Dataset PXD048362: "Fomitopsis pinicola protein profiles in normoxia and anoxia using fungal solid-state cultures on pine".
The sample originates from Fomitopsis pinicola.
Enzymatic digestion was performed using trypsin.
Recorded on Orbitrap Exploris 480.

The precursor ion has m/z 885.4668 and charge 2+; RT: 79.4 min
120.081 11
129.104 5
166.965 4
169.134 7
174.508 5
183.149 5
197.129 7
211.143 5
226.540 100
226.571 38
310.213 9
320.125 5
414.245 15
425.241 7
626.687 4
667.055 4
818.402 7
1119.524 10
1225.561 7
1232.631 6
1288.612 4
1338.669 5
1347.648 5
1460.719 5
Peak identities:
- y4, 414.245
- y8, 818.402
- y11, 1119.524
- y12, 1232.631
- y13, 1347.648
- y14, 1460.719
- b2, 211.143
- b3, 310.213
- b13-H2O, 1338.669
- a2, 183.149
- internal PVID, 425.241
Proposed sequence: IPVIDLSDVTSTDPAAR, probability 90%
Precursor mass error: -0.9 ppm | Intensity explained: 28% | Bonds covered: 7 of 16 | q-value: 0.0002 | Precursor neutral mass: 1768.919 Da | Order taken from the database: I1-P2, S7-V9, T10-D13, P14-R17